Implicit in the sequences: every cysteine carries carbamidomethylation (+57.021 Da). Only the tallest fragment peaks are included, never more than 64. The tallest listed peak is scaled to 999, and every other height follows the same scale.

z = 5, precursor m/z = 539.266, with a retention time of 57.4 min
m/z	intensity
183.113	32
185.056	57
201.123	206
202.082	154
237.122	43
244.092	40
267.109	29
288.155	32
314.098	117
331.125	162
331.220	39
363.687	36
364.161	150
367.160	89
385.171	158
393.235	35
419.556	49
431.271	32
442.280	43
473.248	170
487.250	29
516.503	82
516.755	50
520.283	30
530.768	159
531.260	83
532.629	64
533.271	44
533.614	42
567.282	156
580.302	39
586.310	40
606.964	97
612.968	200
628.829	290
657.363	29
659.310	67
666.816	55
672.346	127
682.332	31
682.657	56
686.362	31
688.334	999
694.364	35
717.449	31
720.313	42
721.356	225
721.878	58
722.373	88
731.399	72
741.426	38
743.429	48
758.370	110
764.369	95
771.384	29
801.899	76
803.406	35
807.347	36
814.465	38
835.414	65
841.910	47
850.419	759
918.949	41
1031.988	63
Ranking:
1) SISNEVPEHPCVSPVSNHVYERR	firm
Formula: C114H178N36O38S | Matched intensity: 70% | Bond coverage: 15 of 22 | From protein: Pre-mRNA-processing factor 19 (PRPF19, Q9UMS4) | Protein positions: 6-28 | Species: Homo sapiens | Measured neutral mass: 2691.294 Da | Stretches of unproven order: S1-I2, P7-E8, N17-E21
Fragment ions: 183.11 b2-H2O, 201.12 b2, 202.08 internal-SN, 244.09 internal-NE, 267.11 internal-EH, 288.16 b3, 331.13 internal-SNE, 331.22 y2, 364.16 internal-PEH, 385.17 b4-NH3, 419.56 y10^3+, 487.25 y7^2+, 530.77 y8^2+, 567.28 y14^3+, 580.30 y9^2+, 612.97 y15^3+, 628.83 y10^2+, 672.35 y11^2+, 688.33 y17^3+, 720.31 internal-PEHPCV, 721.36 y18^3+, 721.88 y12^2+, 722.37 y12^2+ isotope, 764.37 y19^3+, 801.90 y13^2+, 841.91 y14-NH3^2+, 850.42 y14^2+, 918.95 y15^2+, 1031.99 y17^2+

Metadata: Species sampled: Homo sapiens. Sample details: run type: fraction series; material: cell lysate tryptic digest; method: 2D SCX-RP UHPLC-MS/MS, long gradients; fraction: SCX 500 mM salt step. Acquired with HCD fragmentation.